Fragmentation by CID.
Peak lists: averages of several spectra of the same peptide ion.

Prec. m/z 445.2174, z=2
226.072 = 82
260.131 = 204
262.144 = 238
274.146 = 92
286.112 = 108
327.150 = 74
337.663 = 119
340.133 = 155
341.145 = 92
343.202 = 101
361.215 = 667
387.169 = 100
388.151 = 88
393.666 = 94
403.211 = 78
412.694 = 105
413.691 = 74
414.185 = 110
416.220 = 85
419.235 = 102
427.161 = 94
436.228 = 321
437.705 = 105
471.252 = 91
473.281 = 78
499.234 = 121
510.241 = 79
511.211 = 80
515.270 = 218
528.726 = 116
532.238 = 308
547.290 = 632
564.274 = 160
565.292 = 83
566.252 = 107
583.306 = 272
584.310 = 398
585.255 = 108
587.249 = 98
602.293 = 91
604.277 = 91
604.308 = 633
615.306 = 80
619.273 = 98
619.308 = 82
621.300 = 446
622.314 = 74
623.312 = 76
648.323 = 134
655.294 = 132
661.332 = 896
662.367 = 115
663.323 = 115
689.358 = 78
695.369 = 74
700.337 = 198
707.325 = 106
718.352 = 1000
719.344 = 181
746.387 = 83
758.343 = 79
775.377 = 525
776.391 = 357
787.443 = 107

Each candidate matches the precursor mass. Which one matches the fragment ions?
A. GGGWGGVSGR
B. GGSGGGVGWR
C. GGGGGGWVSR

Best fit: C
Ion types: b and y; matched: 2 for A, 1 for B and 8 for C.

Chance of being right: 0.99
Peak identities:
y7: 718.352
y6: 661.332
y3: 361.215
y5: 604.308
y4: 547.290
y8: 775.377
y8 isotope: 776.391
y2: 262.144
y7-18: 700.337
y7 isotope: 719.344
b5: 286.112
y3-18: 343.202
y8-17: 758.343